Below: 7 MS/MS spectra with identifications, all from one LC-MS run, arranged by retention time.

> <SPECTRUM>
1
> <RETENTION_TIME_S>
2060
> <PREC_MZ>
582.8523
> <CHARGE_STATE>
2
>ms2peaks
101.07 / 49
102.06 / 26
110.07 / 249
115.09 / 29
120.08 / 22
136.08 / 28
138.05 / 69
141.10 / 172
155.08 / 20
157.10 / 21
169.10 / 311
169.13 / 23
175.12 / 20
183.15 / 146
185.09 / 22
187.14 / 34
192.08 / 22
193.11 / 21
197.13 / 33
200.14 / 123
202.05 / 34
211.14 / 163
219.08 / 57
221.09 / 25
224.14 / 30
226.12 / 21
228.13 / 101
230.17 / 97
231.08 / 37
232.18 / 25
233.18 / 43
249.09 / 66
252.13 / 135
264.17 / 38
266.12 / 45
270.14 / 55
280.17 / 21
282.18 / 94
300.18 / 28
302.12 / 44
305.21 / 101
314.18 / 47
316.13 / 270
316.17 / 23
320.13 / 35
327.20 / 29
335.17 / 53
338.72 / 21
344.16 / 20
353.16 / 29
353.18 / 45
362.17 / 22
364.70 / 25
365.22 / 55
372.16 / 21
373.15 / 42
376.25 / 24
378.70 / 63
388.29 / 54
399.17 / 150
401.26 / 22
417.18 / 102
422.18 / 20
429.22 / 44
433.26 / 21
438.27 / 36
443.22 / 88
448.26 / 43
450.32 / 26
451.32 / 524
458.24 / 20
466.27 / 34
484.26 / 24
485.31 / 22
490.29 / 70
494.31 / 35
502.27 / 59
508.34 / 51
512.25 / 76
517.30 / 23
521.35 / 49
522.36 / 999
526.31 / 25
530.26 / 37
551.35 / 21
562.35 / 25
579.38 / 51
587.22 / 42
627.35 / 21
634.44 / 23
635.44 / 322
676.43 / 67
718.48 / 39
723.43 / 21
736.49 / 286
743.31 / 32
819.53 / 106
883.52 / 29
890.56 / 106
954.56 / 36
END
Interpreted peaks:
451.32: y1
522.36: y2
635.44: y3
736.49: y4
883.52: y5
954.56: y6
526.31: y7++
211.14: b2
282.18: b3
429.22: b4
530.26: b5
718.48: y4-H2O
819.53: y5-CH4SO
433.26: y5-H2O++
890.56: y6-CH4SO
494.31: y7-CH4SO++
517.30: y7-H2O++
264.17: b3-H2O
365.22: b4-CH4SO
466.27: b5-CH4SO
512.25: b5-H2O
183.15: a2
502.27: a5
302.12: internal AM[Oxidation]T-H2O
316.13: internal PAM[Oxidation]
320.13: internal AM[Oxidation]T
344.16: internal M[Oxidation]TI-H2O
362.17: internal M[Oxidation]TI
417.18: internal PAM[Oxidation]T
305.21: whole tag
Matches:
* IPAM[Oxidation]TIAK[TMTpro], 99%
Chemical formula: C46[13C]7H94N10[15N]2O14S; Error: -0.7 ppm; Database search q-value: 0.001; Species: Homo sapiens

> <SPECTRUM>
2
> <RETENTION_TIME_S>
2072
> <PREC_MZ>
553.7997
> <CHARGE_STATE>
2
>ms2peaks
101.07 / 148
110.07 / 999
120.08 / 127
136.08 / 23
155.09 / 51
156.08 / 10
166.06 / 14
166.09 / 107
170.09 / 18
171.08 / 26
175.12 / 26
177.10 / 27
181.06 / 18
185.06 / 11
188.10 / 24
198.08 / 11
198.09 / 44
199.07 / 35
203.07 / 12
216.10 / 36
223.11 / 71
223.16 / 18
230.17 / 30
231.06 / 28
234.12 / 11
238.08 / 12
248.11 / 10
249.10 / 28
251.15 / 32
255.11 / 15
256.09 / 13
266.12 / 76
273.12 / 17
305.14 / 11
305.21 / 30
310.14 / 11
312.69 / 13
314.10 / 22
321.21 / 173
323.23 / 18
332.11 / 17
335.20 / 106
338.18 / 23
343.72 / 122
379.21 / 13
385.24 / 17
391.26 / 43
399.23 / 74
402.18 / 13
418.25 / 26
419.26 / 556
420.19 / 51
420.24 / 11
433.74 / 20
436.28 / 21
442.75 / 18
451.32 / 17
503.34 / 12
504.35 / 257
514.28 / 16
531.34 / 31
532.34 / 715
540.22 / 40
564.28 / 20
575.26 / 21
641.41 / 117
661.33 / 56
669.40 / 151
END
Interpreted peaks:
166.09: y1
223.11: y2
310.14: y3
575.26: y5
419.26: b1
532.34: b2
669.40: b3
399.23: b4++
442.75: b5++
420.19: y4-H2O
433.74: b5-H2O++
391.26: a1
504.35: a2
641.41: a3
188.10: internal QS-CO
198.09: internal QS-H2O
216.10: internal QS
223.16: internal LH-CO
251.15: internal LH
255.11: internal QSG-H2O
266.12: internal HQ
273.12: internal QSG
379.21: internal LHQ
101.07: Q immonium
110.07: H immonium
120.08: F immonium
305.21: whole tag
Matches:
* [TMTpro]-NLHQSGF, 95%
Chemical formula: C43[13C]7H76N12[15N]2O14; Error: +0.7 ppm; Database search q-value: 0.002

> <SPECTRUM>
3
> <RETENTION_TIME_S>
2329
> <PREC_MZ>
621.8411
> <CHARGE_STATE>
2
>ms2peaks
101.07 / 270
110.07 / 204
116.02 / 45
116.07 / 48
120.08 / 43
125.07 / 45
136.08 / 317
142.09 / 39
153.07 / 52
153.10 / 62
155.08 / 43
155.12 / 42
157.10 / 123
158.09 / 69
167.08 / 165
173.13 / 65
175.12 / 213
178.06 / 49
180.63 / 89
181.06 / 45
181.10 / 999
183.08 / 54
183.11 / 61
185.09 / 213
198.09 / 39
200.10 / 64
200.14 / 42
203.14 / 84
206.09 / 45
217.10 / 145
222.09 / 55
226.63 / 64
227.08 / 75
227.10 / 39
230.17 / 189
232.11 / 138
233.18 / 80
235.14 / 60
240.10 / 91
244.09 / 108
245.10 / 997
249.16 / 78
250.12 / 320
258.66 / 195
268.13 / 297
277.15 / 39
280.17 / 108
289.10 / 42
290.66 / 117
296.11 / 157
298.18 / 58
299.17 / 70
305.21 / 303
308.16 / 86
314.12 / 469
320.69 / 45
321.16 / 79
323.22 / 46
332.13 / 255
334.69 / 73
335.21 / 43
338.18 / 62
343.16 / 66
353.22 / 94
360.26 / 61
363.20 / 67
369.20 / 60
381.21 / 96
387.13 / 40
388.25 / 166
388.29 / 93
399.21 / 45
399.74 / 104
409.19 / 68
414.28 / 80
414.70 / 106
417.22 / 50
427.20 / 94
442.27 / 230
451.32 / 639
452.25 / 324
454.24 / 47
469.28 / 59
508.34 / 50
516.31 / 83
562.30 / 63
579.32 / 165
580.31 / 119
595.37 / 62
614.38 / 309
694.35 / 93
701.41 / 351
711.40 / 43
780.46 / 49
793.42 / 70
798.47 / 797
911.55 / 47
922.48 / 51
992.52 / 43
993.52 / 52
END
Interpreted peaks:
451.32: y1
614.38: y2
701.41: y3
798.47: y4
399.74: y4++
911.55: y5
245.10: b2
332.13: b3
780.46: y4-H2O
181.10: b2-CH4SO
227.08: b2-H2O
268.13: b3-CH4SO
314.12: b3-H2O
381.21: b4-CH4SO
427.20: b4-H2O
217.10: a2
280.17: internal PSL-H2O
298.18: internal PSL
136.08: Y immonium
305.21: whole tag
Matches:
* M[Oxidation]PSLPSYK[TMTpro], 98%
Chemical formula: C50[13C]7H92N10[15N]2O16S; Error: +2.1 ppm; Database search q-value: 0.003; Species: Homo sapiens

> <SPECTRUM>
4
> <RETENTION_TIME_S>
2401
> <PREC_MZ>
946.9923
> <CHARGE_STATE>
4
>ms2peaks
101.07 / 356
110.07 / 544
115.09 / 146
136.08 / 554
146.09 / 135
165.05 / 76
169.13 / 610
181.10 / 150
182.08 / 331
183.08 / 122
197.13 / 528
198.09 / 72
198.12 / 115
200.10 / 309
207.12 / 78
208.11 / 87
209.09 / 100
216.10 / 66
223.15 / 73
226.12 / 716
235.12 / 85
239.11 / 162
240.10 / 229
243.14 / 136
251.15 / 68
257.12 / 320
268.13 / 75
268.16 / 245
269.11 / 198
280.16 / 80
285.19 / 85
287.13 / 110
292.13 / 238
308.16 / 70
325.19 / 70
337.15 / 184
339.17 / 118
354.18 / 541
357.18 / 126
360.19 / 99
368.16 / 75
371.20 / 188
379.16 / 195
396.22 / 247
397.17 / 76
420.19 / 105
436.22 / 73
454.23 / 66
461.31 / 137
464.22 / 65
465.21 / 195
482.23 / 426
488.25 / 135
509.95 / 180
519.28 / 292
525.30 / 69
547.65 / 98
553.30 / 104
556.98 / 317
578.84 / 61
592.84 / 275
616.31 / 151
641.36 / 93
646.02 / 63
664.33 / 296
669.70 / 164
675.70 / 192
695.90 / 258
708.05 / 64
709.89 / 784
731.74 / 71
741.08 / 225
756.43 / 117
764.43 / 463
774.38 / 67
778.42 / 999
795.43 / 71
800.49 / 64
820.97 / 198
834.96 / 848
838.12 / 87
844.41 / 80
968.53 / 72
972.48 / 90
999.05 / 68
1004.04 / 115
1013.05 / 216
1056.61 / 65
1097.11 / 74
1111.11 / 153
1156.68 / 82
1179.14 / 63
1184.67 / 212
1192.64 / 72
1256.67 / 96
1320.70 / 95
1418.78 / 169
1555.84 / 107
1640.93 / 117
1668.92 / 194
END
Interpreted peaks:
182.08: y1
269.11: y2
397.17: y3
664.33: y6
461.31: b1
800.49: b4
1056.61: b6
1184.67: b7
592.84: b7++
641.36: b8++
1418.78: b9
709.89: b9++
1555.84: b10
778.42: b10++
519.28: b10+++
1668.92: b11
834.96: b11++
556.98: b11+++
1013.05: b15++
675.70: b15+++
708.05: b16+++
1111.11: b17++
741.08: b17+++
1192.64: b18++
795.43: b18+++
1256.67: b19++
838.12: b19+++
1320.70: b20++
379.16: y3-H2O
774.38: y7-H2O
968.53: b14-H2O++
1004.04: b15-H2O++
1156.68: a7
1640.93: a11
169.13: internal PV-CO
197.13: internal PV
198.09: internal QS-H2O
198.12: internal QP-CO
200.10: internal AQ
207.12: internal PH-CO
216.10: internal QS
223.15: internal HI-CO
226.12: internal QP
235.12: internal PH
251.15: internal HI
257.12: internal QQ
268.16: internal APV
287.13: internal AQS
292.13: internal YQ
325.19: internal QPV
354.18: internal QQP
357.18: internal PTSA
360.19: internal PVY
396.22: internal QPVA
420.19: internal YQQ
454.23: internal PTSAP
482.23: internal QQQP
488.25: internal PVYQ
553.30: internal PTSAPV
616.31: internal PVYQQ
101.07: Q immonium
110.07: H immonium
136.08: Y immonium
Matches:
* [TMTpro]-RPLEQQQPHHIPTSAPVYQQPQQQPVAQSY, 99%
Chemical formula: C162[13C]7H259N47[15N]2O50; Error: -0.1 ppm; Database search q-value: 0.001; Species: Homo sapiens

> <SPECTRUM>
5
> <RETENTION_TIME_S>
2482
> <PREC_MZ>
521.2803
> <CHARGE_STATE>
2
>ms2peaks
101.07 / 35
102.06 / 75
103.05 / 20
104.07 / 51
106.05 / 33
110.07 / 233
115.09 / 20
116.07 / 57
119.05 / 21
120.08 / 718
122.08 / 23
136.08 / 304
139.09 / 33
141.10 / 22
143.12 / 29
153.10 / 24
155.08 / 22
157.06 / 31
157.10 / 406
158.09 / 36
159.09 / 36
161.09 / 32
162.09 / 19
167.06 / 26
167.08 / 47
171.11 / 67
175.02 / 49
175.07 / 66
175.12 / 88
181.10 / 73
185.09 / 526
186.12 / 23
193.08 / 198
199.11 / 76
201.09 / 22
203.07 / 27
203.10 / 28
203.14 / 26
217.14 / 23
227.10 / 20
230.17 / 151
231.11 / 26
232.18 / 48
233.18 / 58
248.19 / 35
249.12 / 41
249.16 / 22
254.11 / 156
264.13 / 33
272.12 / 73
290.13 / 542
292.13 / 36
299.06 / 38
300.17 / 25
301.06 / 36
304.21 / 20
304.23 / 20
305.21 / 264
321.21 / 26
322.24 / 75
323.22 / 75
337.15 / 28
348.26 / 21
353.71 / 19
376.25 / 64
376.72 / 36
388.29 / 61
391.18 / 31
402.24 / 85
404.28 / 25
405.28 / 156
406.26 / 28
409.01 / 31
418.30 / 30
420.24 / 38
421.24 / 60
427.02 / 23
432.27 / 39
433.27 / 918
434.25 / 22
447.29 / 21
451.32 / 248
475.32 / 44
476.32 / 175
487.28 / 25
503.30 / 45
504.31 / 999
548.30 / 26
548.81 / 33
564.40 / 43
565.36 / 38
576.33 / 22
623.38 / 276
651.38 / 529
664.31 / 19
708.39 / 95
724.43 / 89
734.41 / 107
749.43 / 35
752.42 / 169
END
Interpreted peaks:
106.05: y1
193.08: y2
290.13: y3
391.18: y4
433.27: b1
504.31: b2
651.38: b3
752.42: b4
175.07: y2-H2O
272.12: y3-H2O
487.28: b2-NH3
734.41: b4-H2O
405.28: a1
476.32: a2
623.38: a3
724.43: a4
157.10: internal PS-CO
167.08: internal PS-H2O
171.11: internal TP-CO
181.10: internal TP-H2O
185.09: internal PS
199.11: internal TP
231.11: internal FT-H2O
249.12: internal FT
101.07: Q immonium
120.08: F immonium
305.21: whole tag
Matches:
* [TMTpro]-QAFTPSS, 98%
Chemical formula: C40[13C]7H73N9[15N]2O15; Error: -0.3 ppm; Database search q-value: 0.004; Species: Homo sapiens

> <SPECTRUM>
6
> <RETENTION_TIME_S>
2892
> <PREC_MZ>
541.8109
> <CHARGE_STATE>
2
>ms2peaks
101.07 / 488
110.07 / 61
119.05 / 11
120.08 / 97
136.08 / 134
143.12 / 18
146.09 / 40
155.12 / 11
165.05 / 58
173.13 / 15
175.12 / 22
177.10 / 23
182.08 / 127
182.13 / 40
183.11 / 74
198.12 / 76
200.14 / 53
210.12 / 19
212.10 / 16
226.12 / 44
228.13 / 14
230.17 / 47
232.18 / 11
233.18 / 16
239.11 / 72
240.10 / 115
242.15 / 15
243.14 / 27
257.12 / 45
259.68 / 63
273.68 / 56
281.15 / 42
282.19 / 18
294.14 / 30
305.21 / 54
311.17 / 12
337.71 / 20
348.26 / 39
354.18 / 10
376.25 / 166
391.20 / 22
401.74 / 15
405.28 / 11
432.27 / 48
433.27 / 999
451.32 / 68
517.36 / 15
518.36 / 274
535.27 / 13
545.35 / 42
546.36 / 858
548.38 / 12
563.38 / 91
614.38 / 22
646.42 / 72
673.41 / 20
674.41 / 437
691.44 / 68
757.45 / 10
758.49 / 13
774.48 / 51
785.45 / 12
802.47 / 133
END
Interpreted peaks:
182.08: y1
281.15: y2
376.25: b1
433.27: b2
546.36: b3
674.41: b4
802.47: b5
391.20: y3-H2O
785.45: b5-NH3
348.26: a1
405.28: a2
518.36: a3
646.42: a4
774.48: a5
200.14: internal QV-CO
228.13: internal QV
242.15: internal IQ
257.12: internal QQ
101.07: Q immonium
136.08: Y immonium
305.21: whole tag
Matches:
* [TMTpro]-AGIQQVY, 99%
Chemical formula: C43[13C]7H80N10[15N]2O14; Error: -1.8 ppm; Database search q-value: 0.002; Species: Homo sapiens

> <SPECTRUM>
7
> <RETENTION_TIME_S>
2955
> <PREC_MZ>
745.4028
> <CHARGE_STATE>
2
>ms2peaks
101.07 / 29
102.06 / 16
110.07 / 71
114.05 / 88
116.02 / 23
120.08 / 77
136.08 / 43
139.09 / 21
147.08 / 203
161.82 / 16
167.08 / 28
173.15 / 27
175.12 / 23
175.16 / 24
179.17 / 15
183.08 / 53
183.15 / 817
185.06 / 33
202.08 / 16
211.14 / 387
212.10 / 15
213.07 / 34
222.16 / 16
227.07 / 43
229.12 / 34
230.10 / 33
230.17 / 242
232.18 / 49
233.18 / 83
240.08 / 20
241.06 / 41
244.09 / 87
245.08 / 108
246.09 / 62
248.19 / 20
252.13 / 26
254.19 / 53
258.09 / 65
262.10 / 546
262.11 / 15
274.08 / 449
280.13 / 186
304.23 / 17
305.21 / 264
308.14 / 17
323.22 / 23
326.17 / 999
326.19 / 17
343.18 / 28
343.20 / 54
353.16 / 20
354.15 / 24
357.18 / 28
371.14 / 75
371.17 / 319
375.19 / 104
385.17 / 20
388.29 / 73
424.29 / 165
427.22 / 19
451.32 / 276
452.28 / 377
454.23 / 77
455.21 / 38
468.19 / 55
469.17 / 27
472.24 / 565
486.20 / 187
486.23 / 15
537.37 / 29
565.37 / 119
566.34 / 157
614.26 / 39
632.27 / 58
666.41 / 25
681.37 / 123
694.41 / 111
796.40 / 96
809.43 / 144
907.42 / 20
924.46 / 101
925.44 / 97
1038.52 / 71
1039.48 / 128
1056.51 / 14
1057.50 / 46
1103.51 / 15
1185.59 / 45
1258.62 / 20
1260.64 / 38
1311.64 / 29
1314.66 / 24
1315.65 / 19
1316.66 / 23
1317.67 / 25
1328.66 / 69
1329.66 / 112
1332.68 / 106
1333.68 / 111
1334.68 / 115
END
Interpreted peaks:
451.32: y1
566.34: y2
681.37: y3
796.40: y4
925.44: y5
1038.52: y6
452.28: b1
565.37: b2
694.41: b3
809.43: b4
924.46: b5
1039.48: b6
907.42: y5-H2O
424.29: a1
537.37: a2
666.41: a3
102.06: E immonium
120.08: F immonium
305.21: whole tag
Matches:
* [TMTpro]-FLEDDDK[TMTpro], 99%
Chemical formula: C54[13C]14H106N10[15N]4O22; Error: -3.1 ppm; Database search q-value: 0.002

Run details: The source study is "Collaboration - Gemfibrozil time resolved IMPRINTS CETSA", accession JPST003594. Sample origin: Homo sapiens. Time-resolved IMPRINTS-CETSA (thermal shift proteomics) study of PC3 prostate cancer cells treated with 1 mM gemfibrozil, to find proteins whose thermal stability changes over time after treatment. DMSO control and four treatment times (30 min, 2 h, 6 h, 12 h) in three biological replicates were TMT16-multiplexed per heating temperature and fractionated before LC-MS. Sample details: strain: PC3; fraction: 7. Protein digestion was performed with trypsin. Run on Q Exactive, fragmented with HCD.